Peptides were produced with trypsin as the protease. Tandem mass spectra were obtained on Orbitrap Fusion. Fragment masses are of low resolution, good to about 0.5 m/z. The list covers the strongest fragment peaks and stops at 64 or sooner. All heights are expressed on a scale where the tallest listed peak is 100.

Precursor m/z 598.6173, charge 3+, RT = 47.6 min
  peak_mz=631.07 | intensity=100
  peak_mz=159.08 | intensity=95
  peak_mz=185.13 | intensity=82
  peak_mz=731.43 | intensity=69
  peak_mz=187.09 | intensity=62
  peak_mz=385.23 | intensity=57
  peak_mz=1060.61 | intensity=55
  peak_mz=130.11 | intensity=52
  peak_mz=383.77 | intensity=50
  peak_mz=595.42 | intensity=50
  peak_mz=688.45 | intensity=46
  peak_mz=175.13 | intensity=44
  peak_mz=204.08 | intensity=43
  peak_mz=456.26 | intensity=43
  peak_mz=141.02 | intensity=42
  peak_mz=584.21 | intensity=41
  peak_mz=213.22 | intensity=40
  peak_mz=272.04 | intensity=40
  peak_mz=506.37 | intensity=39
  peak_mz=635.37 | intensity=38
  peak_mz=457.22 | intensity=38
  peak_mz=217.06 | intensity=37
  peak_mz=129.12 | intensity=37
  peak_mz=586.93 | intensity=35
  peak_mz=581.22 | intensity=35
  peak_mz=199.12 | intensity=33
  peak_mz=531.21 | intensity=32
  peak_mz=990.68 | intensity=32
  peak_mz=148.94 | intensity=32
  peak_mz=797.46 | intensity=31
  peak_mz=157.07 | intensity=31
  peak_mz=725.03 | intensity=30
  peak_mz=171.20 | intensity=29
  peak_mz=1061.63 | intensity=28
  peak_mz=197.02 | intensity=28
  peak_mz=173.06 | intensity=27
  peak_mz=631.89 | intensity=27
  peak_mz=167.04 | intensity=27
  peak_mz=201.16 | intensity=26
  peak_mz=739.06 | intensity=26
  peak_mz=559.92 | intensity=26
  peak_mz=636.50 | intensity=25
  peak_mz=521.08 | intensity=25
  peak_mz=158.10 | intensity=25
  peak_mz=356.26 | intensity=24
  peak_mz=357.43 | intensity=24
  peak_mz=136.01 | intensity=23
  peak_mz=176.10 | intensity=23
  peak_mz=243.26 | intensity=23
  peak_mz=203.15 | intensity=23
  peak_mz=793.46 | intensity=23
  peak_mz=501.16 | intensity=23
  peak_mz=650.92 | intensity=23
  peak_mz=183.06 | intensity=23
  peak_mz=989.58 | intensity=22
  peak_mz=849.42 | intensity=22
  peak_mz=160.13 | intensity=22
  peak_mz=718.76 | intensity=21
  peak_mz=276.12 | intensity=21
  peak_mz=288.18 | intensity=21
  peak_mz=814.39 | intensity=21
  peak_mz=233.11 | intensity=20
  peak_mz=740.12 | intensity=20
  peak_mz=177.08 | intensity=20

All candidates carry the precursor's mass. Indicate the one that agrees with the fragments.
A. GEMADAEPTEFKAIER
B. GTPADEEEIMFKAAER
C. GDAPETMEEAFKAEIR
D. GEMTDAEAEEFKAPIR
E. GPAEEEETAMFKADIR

Candidate D. b and y ions matched: 3 for A, 2 for B, 3 for C, 14 for D and 2 for E.

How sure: confident
Fragment ions: 631.07 (y11++), 159.08 (a2), 731.43 (y6), 187.09 (b2), 385.23 (y3), 1060.61 (y9), 595.42 (y10++), 688.45 (y12++), 175.13 (y1), 456.26 (y4), 531.21 (y9++), 157.07 (y1-H2O), 1061.63 (y9 iso1), 739.06 (y13++), 989.58 (y8), 288.18 (y2)